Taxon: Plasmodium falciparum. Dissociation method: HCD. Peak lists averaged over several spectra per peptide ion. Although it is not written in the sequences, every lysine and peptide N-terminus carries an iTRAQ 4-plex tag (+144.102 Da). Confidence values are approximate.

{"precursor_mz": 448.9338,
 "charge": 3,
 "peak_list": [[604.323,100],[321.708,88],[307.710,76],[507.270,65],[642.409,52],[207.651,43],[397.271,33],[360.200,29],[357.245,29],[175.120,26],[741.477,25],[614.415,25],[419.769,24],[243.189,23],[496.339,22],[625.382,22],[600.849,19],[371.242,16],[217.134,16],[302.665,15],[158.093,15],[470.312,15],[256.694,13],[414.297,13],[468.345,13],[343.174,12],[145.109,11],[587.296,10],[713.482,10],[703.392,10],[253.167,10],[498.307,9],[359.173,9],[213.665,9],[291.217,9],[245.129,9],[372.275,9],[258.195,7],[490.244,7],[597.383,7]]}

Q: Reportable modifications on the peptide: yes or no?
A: No reportable modification.

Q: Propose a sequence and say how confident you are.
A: LRVEVPFNAR
Confidence: secure

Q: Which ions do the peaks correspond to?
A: 604.323 = y5, 321.708 = b4++, 507.270 = y4, 642.409 = b4, 207.651 = b2++, 397.271 = b2-NH3, 360.200 = y3, 175.120 = y1, 741.477 = b5, 614.415 = a4, 419.769 = b6++, 496.339 = b3-NH3, 625.382 = b4-NH3, 371.242 = b5++, 217.134 = internal PF-CO, 302.665 = y5++, 158.093 = y1-NH3, 414.297 = b2, 343.174 = y3-NH3, 145.109 = whole tag, 587.296 = y5-NH3, 713.482 = a5, 703.392 = y6, 359.173 = internal PFN, 245.129 = internal PF, 258.195 = b1, 490.244 = y4-NH3

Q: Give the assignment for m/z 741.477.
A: The ion observed at m/z 741.477 is b5. It represents the first 5 residues (LRVEV), charge 1+.

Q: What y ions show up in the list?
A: y1, y3, y4, y5 and y6.

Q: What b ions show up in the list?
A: b1, b2, b4, b5 and b6.